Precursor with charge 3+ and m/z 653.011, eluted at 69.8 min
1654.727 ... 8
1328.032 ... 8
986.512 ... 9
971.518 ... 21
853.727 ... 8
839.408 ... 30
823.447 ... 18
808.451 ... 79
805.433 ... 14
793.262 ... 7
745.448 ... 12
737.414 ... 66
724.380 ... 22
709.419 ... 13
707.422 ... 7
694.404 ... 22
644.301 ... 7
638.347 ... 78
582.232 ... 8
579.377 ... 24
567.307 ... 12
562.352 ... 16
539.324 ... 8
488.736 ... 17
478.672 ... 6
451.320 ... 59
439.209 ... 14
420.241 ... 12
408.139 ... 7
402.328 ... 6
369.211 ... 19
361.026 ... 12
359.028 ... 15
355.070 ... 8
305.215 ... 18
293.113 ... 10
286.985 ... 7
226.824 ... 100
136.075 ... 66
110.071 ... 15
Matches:
1. [TMTpro]-DFAVAYYEDQK[TMTpro]: 99%
PTMs: a TMTpro tag on the N-terminus and a TMTpro tag on K11 | Calculated mass: 1956.0126 Da | Intensity explained: 61% | Bond coverage: 10 of 10 | Taxon: Bdellovibrio bacteriovorus | Measured neutral mass: 1956.011 Da | Residues whose order the peaks leave open: none
Peak assignments: b5 808.451, b3 638.347, b4 737.414, immonium Y 136.075, y1 451.320, y2 579.377, y3 694.404, b6 971.518, cleaved tag 305.215, y4 823.447, y2-NH3 562.352, y4-H2O 805.433, a4 709.419, b2 567.307, b1 420.241, YE internal 293.113, y5 986.512, YED internal 408.139

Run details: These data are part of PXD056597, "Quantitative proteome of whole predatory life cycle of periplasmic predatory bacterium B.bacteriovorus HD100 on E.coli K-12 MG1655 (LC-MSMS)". The sample derives from Bdellovibrio bacteriovorus HD100. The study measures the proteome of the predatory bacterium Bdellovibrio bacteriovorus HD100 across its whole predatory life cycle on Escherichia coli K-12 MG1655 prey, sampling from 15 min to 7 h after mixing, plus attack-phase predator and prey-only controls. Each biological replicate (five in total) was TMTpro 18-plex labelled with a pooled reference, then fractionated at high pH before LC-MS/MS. The sample: strain: HD100 and K-12 MG1655; material: cell pellet; genotype: wild type; medium: Ca/HEPES buffer. The digestion used trypsin. Instrument for these spectra: Orbitrap Fusion Lumos.